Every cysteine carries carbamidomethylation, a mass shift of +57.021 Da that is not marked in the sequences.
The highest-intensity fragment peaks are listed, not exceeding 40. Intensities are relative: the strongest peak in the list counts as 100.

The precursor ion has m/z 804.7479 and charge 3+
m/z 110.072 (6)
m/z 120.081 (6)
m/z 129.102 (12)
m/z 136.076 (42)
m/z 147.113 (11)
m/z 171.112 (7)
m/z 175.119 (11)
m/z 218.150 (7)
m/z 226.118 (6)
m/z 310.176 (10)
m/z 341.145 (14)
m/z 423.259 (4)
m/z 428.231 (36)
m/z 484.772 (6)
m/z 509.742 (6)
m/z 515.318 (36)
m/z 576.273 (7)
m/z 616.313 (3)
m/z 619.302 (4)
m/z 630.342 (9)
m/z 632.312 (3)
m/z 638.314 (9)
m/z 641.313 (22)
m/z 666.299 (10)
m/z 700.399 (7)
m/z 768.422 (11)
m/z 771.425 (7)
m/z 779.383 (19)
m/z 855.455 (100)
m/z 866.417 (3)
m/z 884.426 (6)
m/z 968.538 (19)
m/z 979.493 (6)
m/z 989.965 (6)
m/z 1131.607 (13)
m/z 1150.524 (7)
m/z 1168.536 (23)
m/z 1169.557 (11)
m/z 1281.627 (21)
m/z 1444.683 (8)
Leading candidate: (ac)-TWHAQISTSNLYLPQDPTVAK 99%
Formula: C109H166N28O34
Error: +4.0 ppm
Backbone bonds with an ion: 11 of 20
Organism: Homo sapiens
Explained peaks: 147.113 (y1 +K), 218.150 (y2 +A), 515.318 (y5 +PTV), 630.342 (y6 +D), 855.455 (y8 +PQ), 428.231 (y8^2), 968.538 (y9 +L), 484.772 (y9^2), 1131.607 (y10 +Y), 666.299 (b5), 779.383 (b6 +I), 866.417 (b7 +S), 1168.536 (b10 +TSN), 1281.627 (b11 +L), 641.313 (b11^2), 1444.683 (b12 +Y), 129.102 (y1-H2O), 1150.524 (b10-H2O), 632.312 (b11-H2O^2), 171.112 (int. VA), 226.118 (int. PQ), 341.145 (int. PQD), 638.314 (int. PQDPTV), 110.072 (imm. H), 136.076 (imm. Y)

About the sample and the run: Sample origin: Homo sapiens. Protein cleavage by trypsin. Fragmentation method: HCD.